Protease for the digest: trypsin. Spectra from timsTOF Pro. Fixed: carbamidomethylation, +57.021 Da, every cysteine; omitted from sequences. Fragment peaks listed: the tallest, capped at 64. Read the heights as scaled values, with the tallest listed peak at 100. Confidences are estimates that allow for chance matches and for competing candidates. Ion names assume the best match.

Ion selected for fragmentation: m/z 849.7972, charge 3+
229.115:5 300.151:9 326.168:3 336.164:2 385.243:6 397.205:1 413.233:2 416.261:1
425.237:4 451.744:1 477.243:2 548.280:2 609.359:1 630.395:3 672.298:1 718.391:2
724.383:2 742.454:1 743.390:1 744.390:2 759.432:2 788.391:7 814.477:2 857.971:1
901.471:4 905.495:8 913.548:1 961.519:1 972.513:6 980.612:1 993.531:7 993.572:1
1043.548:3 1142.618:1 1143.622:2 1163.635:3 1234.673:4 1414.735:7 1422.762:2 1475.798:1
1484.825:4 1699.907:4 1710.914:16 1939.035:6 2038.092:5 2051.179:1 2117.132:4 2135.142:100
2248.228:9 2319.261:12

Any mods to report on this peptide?
No, nothing to report.

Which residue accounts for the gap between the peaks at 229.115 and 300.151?
Gap 71.036: alanine (A), residue mass 71.037.

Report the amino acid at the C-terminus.
R, arginine.

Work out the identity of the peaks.
mz,ion
229.115,b2
300.151,b3
326.168,internal-PVE
385.243,a4
413.233,b4
416.261,y4
425.237,internal-PVEV
477.243,internal-PEHI
548.280,internal-PEHIA
609.359,b6
630.395,y6
759.432,y7
905.495,y17++
993.531,y9
1142.618,b22-H2O++
1163.635,y11
1234.673,y12
1484.825,y14
1710.914,y16
1939.035,y18
2038.092,y19
2117.132,y20-H2O
2135.142,y20
2248.228,y21
2319.261,y22

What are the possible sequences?
VEALPVEVPEHIAAVSFETLAVAR
Match confidence: 99%
Alternative assignments: none in contention

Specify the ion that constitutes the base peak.
For m/z 2135.142, the assignment is y20: the last 20 residues (PVEVPEHIAAVSFETLAVAR), charge 1+.

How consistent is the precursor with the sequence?
The mass error is -1.8 ppm, as the calculated m/z is 849.7988.

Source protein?
Vitellogenin 2 (LOC109046983, A0A8C1RVD0, Cyprinus carpio), residues 897 to 920 (other genes whose proteins hold it: 8).

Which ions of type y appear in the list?
y4, y6, y7, y9, y11, y12, y14, y16, y17, y18, y19, y20, y21 and y22.